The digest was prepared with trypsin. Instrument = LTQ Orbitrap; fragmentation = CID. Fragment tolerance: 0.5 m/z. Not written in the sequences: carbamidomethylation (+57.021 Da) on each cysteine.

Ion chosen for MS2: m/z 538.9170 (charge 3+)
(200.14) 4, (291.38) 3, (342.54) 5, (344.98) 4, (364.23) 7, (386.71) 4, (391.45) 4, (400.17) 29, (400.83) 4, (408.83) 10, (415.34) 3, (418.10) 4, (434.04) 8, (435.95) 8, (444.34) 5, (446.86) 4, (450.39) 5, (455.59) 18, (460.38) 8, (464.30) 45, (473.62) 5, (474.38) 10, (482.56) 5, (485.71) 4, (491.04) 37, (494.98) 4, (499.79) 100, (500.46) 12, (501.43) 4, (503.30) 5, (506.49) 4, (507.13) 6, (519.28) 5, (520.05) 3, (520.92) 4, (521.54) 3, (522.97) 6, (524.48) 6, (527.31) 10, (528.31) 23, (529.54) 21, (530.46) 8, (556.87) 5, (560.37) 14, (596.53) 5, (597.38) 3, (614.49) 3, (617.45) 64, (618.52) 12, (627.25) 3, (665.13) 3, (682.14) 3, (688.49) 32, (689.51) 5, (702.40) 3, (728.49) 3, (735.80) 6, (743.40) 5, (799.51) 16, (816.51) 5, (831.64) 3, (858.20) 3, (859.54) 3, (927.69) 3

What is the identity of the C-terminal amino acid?
Lysine, K.

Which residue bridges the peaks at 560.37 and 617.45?
The interval measures 57.08 and matches glycine (G), residue mass 57.02.

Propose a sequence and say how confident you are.
1) GGGGRPDMAQAGGPDGSK, 99%

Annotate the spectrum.
y3+ (291.38), b9++ or y9-H2O++ (400.17), y9++ (408.83), y10++ (444.34), b10-H2O++ (455.59), b10++ (464.30), b11-H2O++ (491.04), b11++ (499.79), y5+ (503.30), b12++ (528.31), b13++ (556.87), y6+ (560.37), y7+ (617.45), y7+ iso1 (618.52), y8+ (688.49), y8+ iso1 (689.51), b8+ (728.49), b9+ (799.51), y9+ (816.51)

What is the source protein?
Alanine--tRNA ligase (alaS, A0A154ID90, Rhizobium leguminosarum), residues 853 to 870.

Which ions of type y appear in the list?
y3, y5, y6, y7, y8, y9 and y10.